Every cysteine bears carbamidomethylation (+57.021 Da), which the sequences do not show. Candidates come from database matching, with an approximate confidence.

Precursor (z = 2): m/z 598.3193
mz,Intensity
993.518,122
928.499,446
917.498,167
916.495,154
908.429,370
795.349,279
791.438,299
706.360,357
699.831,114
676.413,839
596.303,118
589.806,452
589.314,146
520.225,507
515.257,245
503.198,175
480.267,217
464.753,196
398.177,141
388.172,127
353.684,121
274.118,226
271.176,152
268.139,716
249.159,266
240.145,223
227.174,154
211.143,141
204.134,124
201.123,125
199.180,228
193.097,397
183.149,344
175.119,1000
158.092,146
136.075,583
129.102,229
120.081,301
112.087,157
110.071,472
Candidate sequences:
1. (-17.03)-QRHDGAFLIR 0.99
Mods: cyclisation to pyroglutamate on the N-terminus
Formula: C53H82N18O14
Calculated monoisotopic mass: 1194.6258 Da
Precursor mass error: -1.5 ppm
Share of listed intensity explained: 65%
Organism: Homo sapiens
Measured neutral mass: 1194.624 Da
Stretches of unproven order: Q1-R2, G5-F7
What each peak is: immonium H = 110.071, immonium R-NH3 = 112.087, immonium F = 120.081, y1-NH3 = 158.092, y1 = 175.119, internal LI-CO = 199.180, internal LI = 227.174, a2 = 240.145, b2 = 268.139, y2-NH3 = 271.176, b3-NH3 = 388.172, b7 2+ = 398.177, y8 2+ = 464.753, b4-NH3 = 503.198, b4 = 520.225, precursor-H2O 2+ = 589.314, precursor-NH3 2+ = 589.806, y6 = 676.413, y7 = 791.438, b7 = 795.349, b8 = 908.429, y8 = 928.499

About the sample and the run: Sample organism: Homo sapiens. Conditions of this sample: run type: fraction series; strain: HCCLM3; material: cells; health: hepatocellular carcinoma; method: Q Exactive, data-dependent LC-MS/MS. Fragmented by HCD.